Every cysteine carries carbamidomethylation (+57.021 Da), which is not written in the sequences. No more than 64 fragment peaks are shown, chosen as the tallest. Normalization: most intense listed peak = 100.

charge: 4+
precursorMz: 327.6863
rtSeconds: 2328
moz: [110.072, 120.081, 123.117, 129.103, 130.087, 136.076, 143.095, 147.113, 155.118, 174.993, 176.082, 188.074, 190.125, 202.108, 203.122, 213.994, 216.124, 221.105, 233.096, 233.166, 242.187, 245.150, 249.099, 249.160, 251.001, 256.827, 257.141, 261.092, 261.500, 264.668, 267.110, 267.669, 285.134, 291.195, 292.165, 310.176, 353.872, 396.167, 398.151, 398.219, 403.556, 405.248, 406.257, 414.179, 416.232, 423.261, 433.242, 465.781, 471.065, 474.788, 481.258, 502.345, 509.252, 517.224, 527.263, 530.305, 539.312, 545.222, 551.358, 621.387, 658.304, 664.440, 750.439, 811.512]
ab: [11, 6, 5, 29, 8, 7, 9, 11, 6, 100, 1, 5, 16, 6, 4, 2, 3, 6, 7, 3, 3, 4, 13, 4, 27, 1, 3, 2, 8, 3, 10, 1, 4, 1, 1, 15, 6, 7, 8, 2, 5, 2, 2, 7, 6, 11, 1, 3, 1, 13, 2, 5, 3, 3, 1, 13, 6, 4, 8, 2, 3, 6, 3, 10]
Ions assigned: 147.11 = y1; 310.18 = y2; 423.26 = y3; 551.36 = y4; 664.44 = y5; 811.51 = y6; 406.26 = y6²⁺; 474.79 = y7²⁺; 539.31 = y8²⁺; 403.56 = y9³⁺; 129.10 = y1-H2O; 130.09 = y1-NH3; 292.17 = y2-H2O; 405.25 = y3-H2O; 267.67 = y4-NH3²⁺; 530.31 = y8-H2O²⁺; 203.12 = a2; 396.17 = int(EHF-H2O); 398.15 = int(MEH); 398.22 = int(HFI); 414.18 = int(EHF); 527.26 = int(EHFI); 545.22 = int(MEHF); 110.07 = Imm-H; 120.08 = Imm-F; 136.08 = Imm-Y
Shortlist:
1) VMEHFIKLYK (secure, 99%)
Modified residues: none
Chemical formula: C63H98N14O14S
Calculated mass: 1306.7108 Da
Error: +4.1 ppm
Intensity explained: 41%
Backbone bonds with an ion: 9 of 9
Source protein: Endoplasmic reticulum chaperone BiP (HSPA5, P11021)
Position in protein: 262-271
Species: Homo sapiens
Precursor neutral mass: 1306.716 Da

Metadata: Organism(s): Homo sapiens. enzyme=trypsin. Fragmentation type: HCD.